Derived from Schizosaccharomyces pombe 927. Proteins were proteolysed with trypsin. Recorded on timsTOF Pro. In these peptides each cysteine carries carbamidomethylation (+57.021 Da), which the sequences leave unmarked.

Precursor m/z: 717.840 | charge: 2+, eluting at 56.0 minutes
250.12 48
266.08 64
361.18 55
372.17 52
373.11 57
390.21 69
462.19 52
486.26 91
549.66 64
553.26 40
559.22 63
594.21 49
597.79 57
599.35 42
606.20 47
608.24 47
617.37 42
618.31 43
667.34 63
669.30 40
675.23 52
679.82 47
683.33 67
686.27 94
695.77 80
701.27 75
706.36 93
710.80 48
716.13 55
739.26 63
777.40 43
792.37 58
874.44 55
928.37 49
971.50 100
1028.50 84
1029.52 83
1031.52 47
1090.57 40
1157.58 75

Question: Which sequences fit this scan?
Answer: NYEGPPASFAPER - confident

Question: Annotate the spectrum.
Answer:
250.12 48 a2
266.08 64 ?
361.18 55 ?
372.17 52 ?
373.11 57 ?
390.21 69 ?
462.19 52 ?
486.26 91 y9²⁺
549.66 64 ?
553.26 40 ?
559.22 63 ?
594.21 49 ?
597.79 57 ?
599.35 42 ?
606.20 47 ?
608.24 47 ?
617.37 42 ?
618.31 43 ?
667.34 63 ?
669.30 40 ?
675.23 52 ?
679.82 47 ?
683.33 67 ?
686.27 94 ?
695.77 80 ?
701.27 75 ?
706.36 93 y6
710.80 48 ?
716.13 55 ?
739.26 63 ?
777.40 43 y7
792.37 58 ?
874.44 55 y8
928.37 49 ?
971.50 100 y9
1028.50 84 y10
1029.52 83 ?
1031.52 47 ?
1090.57 40 ?
1157.58 75 y11

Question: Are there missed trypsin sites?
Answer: The peptide contains none.

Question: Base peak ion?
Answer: What appears at m/z 971.50 is y9, namely the last 9 residues (PPASFAPER), charge 1+.